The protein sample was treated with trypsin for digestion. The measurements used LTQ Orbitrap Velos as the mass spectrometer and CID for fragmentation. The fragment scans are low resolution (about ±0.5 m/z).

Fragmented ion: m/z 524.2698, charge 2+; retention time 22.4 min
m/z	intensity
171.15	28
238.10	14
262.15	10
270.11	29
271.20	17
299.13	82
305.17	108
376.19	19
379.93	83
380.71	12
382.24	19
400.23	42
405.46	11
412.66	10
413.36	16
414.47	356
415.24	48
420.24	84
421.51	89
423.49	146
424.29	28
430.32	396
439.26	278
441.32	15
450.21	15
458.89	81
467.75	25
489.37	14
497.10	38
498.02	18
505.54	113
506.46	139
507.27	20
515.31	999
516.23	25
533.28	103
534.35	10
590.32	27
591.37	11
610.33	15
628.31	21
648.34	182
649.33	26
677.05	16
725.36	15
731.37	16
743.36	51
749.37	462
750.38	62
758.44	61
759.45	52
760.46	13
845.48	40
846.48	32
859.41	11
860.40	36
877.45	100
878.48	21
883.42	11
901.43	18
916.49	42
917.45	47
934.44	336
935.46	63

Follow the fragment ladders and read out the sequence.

At charge 2+, a precursor m/z of 524.2698 gives a neutral mass of 1046.525 Da.

y ladder as read from the C-terminus, with water plus a proton (19.018) as the base:
y 305.17: +286.15 = a stretch that the mass alone does not identify
y 420.24: +115.07 = D
y 533.28: +113.04 = L/I
y 648.34: +115.06 = D
y 749.37: +101.03 = T
y 877.45: +128.08 = K/Q
y 934.44: +56.99 = G
Step from the final y ion to the whole peptide (MH+): 113.09 = L/I

Reading from the N-terminal end, the b series starts at a proton (1.007):
b2 171.15: +170.14 = possibly A + V, or G + L/I
b3 299.13: +127.98 = K/Q
b4 400.23: +101.10 = T
b6 628.31: +228.08 = possibly D + L/I, or E + V, or M + P, or N + N
b7 743.36: +115.05 = D
The last b ion falls 286.16 short of MH+ minus water, which corresponds to a stretch that the mass alone does not identify

Reading, N- to C-terminus: LG(K/Q)TDLD[286.15] (unresolved stretches are given as masses). Any L could be I.

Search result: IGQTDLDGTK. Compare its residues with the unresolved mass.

286.15: GTK, 286.164 by calculation
The whole peptide comes to 1046.524 Da, against 1046.525 measured.

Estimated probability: 0.99
What each peak is: {"171.15": "b2", "299.13": "b3", "305.17": "y3", "400.23": "b4", "420.24": "y4", "430.32": "y8-H2O++", "439.26": "y8++", "458.89": "y9-H2O++", "467.75": "y9++", "515.31": "precursor-H2O++", "533.28": "y5", "534.35": "y5 iso1", "628.31": "b6", "648.34": "y6", "649.33": "y6 iso1", "743.36": "b7", "749.37": "y7", "750.38": "y7 iso1", "860.40": "y8-NH3", "877.45": "y8", "878.48": "y8 iso1", "916.49": "y9-H2O", "917.45": "y9-NH3", "934.44": "y9", "935.46": "y9 iso1"}